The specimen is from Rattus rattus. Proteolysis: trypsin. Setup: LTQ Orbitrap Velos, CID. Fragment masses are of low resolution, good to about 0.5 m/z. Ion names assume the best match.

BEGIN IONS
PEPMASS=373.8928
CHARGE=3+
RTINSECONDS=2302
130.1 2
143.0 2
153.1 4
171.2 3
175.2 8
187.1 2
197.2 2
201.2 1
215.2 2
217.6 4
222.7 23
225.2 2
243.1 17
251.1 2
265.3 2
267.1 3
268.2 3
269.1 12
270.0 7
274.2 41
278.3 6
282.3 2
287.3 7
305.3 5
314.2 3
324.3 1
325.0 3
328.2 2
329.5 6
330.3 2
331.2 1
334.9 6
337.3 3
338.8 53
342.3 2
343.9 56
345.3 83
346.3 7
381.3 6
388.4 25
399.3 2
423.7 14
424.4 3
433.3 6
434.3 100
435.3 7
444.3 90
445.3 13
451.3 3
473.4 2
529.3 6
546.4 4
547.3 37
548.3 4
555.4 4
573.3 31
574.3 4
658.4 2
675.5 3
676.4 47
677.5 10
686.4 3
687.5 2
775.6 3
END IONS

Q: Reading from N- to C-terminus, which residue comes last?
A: Arginine, written R.

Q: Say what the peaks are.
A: 175.2 is y1+ +R, 274.2 is y2+ +V, 345.3 is y3+ +A, 444.3 is y4+ +V, 222.7 is y4++, 573.3 is y5+ +E, 287.3 is y5++, 686.4 is y6+ +L, 343.9 is y6++, 434.3 is b1+ +(itraq8)-E, 547.3 is b2+ +L, 676.4 is b3+ +E, 338.8 is b3++, 775.6 is b4+ +V, 388.4 is b4++, 423.7 is b5++ +A, 473.4 is b6++ +V, 555.4 is y5-H2O+, 529.3 is b2-H2O+, 435.3 is b1+ 13C, 445.3 is y4+ 13C, 548.3 is b2+ 13C, 574.3 is y5+ 13C, 677.5 is b3+ 13C, 687.5 is y6+ 13C

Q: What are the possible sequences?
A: (itraq8)-ELEVAVR
P(correct): 0.99

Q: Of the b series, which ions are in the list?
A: b1, b2, b3, b4, b5 and b6.